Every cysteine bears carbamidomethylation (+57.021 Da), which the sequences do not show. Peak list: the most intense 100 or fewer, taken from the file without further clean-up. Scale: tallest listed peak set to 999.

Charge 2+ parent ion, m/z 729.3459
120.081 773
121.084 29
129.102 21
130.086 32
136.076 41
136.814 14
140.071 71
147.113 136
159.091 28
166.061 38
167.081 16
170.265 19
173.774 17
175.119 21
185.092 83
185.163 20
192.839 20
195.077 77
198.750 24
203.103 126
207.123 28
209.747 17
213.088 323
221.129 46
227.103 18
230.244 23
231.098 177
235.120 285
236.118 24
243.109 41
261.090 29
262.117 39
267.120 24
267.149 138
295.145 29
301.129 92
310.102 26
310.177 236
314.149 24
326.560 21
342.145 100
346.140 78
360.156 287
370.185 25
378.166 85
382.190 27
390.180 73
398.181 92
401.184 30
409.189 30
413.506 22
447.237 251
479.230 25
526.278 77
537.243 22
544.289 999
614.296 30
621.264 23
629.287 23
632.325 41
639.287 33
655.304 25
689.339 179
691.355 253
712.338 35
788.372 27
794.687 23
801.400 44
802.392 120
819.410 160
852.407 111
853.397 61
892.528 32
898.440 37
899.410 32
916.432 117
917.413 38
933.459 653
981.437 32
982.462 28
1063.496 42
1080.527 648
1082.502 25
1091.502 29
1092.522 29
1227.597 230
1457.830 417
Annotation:
- 147.113: y1
- 310.177: y2
- 447.237: y3
- 544.289: y4
- 691.355: y5
- 819.410: y6
- 933.459: y7
- 1080.527: y8
- 1227.597: y9
- 614.296: y9++
- 231.098: b2
- 378.166: b3
- 129.102: y1-H2O
- 130.086: y1-NH3
- 526.278: y4-H2O
- 802.392: y6-NH3
- 916.432: y7-NH3
- 1063.496: y8-NH3
- 213.088: b2-H2O
- 360.156: b3-H2O
- 621.264: b5-H2O
- 203.103: a2
- 207.123: internal PH-CO
- 235.120: internal PH
- 243.109: internal NQ
- 262.117: internal FN
- 267.149: internal FF-CO
- 295.145: internal FF
- 301.129: internal HY
- 382.190: internal FPH
- 390.180: internal FNQ
- 398.181: internal PHY
- 409.189: internal FFN
- 537.243: internal FFNQ
- 120.081: Imm-F
- 136.076: Imm-Y
- 121.084: Imm-F isotope
Call: ETFFNQFPHYK
Certainty: 0.99
Mods: none
Formula: C71H92N16O18
Share of listed intensity explained: 75%
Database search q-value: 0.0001
From protein: Epoxide hydrolase (LOC113501469, A0A7E5WDC0)
Protein's organism: Trichoplusia ni
Observed mass: 1456.677 Da
Residues the ladder does not order: E1-T2

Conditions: Organisms in this study: Spodoptera frugiperda and Trichoplusia ni. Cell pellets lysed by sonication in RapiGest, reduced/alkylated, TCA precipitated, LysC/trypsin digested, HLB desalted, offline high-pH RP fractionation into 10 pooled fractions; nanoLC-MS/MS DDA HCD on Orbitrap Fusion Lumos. Sample conditions: strain: High Five; material: cells; extract: tryptic peptides, high pH reversed-phase prefractionated; method: MaxQuant Andromeda peak list, HCD FTMS. Protease for the digest: trypsin. Fragment m/z values are singly charged equivalents where a charge could be assigned, and as recorded otherwise.